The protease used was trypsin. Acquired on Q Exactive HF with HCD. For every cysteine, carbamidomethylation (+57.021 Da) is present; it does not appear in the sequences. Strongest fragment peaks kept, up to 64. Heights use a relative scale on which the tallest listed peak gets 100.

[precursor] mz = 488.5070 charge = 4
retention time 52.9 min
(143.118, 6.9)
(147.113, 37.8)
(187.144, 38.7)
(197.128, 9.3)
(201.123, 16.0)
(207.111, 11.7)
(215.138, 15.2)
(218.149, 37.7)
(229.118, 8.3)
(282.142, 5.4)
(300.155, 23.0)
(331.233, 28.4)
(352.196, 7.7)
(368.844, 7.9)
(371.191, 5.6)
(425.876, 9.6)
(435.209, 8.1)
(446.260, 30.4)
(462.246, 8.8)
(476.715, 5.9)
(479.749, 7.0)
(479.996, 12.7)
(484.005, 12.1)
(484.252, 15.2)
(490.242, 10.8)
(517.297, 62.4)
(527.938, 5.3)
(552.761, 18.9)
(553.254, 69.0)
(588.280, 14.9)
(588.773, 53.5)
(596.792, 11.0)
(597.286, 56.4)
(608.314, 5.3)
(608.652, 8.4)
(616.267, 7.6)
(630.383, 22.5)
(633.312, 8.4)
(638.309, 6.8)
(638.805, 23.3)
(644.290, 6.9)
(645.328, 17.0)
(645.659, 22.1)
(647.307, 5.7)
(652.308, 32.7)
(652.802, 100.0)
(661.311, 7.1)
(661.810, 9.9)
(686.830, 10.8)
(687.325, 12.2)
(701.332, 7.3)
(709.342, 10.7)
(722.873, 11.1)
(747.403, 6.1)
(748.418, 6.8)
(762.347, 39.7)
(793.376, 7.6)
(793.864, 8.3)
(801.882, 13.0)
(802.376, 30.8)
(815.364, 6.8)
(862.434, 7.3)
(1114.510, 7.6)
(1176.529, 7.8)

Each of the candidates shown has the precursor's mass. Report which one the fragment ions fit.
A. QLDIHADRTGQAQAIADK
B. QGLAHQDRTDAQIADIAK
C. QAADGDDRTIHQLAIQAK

Select B (QGLAHQDRTDAQIADIAK). Count the b and y ions that match: 5 for A, 11 for B and 3 for C.

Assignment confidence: confident, 99%
Peak assignments: 147.113 [y1+]; 201.123 [y2-NH3+]; 218.149 [y2+]; 229.118 [int(DI)]; 282.142 [b3-NH3+]; 300.155 [int(IAD)]; 331.233 [y3+]; 352.196 [b4-H2O+]; 371.191 [int(ADIA)]; 446.260 [y4+]; 484.005 [precursor-H2O++++]; 484.252 [precursor-NH3++++]; 490.242 [b5-NH3+]; 517.297 [y5+]; 527.938 [y14+++]; 552.761 [b10-H2O++]; 553.254 [b10-NH3++]; 588.280 [b11-H2O++]; 588.773 [b11-NH3++]; 597.286 [b11++]; 608.314 [y17+++]; 608.652 [y17+++ 13C]; 630.383 [y6+]; 652.308 [b12-H2O++]; 652.802 [b12-NH3++]; 661.311 [b12++]; 661.810 [b12++ 13C]; 709.342 [b13-NH3++]; 722.873 [y13++]; 801.882 [b15-H2O++]; 802.376 [b15-NH3++]; 1176.529 [b11-NH3+]